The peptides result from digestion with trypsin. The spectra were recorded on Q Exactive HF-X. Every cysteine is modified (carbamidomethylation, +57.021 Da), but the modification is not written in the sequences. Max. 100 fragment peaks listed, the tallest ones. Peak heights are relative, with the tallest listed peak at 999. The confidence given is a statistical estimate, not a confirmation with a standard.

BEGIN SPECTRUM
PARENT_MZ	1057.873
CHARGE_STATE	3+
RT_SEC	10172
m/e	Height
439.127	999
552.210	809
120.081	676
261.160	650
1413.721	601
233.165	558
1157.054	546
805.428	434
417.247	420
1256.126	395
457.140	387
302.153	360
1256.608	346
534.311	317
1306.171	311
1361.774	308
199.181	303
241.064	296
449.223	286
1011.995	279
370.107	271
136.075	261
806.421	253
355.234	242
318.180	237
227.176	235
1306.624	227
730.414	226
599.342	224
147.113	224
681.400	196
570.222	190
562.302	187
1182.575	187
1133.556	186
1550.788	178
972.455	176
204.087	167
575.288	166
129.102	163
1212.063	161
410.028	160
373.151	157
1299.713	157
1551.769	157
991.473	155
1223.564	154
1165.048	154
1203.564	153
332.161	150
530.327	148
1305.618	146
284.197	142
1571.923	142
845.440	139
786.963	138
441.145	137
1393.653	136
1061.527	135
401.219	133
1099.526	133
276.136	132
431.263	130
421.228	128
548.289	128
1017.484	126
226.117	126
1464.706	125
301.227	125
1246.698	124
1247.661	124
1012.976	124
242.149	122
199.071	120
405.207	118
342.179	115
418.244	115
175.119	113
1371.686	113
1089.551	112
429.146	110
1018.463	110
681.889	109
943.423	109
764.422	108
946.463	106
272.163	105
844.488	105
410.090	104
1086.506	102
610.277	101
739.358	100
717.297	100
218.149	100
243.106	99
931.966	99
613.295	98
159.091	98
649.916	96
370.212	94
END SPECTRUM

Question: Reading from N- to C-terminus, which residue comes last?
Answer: Lysine (K)

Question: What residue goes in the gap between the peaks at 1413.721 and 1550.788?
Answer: It works out to 137.067, which fits histidine (H) (residue mass 137.059).

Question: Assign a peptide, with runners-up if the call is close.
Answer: FLMGLVFNQVCAIQHPLDAATDALEAQAK (0.98)

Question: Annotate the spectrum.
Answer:
  120.081 immonium F
  129.102 y1-H2O
  147.113 y1
  218.149 y2
  233.165 a2
  261.160 b2
  302.153 int. LMG
  342.179 int. NQV
  401.219 int. MGLV
  417.247 y4
  421.228 a4
  449.223 b4
  534.311 a5
  562.302 b5
  730.414 y7
  845.440 y8
  931.966 y18++
  1011.995 y19++
  1061.527 y20++
  1182.575 y22++
  1203.564 y12
  1256.126 y23++
  1413.721 y14
  1550.788 y15

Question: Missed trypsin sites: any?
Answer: None.

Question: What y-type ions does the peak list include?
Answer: y1, y2, y4, y7, y8, y12, y14, y15, y18, y19, y20, y22 and y23.

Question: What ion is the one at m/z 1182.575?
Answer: Ion: y22++. m/z: 1182.575. Corresponds to the last 22 residues (NQVCAIQHPLDAATDALEAQAK), charge 2+.

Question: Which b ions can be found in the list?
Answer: b2, b4 and b5.